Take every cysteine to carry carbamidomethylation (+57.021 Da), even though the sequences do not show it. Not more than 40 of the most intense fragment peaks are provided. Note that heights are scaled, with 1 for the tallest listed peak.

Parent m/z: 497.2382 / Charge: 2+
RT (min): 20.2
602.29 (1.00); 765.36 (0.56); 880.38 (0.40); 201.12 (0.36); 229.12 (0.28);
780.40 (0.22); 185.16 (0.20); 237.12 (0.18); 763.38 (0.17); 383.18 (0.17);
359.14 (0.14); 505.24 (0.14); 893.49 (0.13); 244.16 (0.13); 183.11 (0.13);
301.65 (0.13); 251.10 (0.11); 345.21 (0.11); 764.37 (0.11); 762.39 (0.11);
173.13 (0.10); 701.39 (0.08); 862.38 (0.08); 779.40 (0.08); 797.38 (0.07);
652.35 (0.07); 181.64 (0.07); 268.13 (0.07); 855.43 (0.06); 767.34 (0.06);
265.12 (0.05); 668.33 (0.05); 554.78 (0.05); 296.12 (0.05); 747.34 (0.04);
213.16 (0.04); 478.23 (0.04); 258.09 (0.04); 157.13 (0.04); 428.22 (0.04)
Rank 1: LDYPCTPK
Posterior probability: 0.99
Runners-up: none found
Mods: only the fixed ones
Formula: C44H68N10O14S
Mass error: -1.9 ppm
Neutral mass: 992.462 Da
What each peak is:
201.12: a2
229.12: b2
244.16: y2
258.09: internal-PC
301.65: y5²⁺
345.21: y3
359.14: internal-PCT
383.18: y6²⁺
505.24: y4
602.29: y5
747.34: y6-H2O
765.36: y6
862.38: y7-H2O
880.38: y7

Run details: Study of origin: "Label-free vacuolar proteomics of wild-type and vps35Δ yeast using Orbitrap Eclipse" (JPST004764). The origin of the sample is Saccharomyces cerevisiae. Experimental condition: strain: BY4741; material: isolated vacuoles; genotype: vps35 deletion; time: stationary phase. Protein cleavage by trypsin. Instrument: Orbitrap Eclipse (fragmentation by HCD).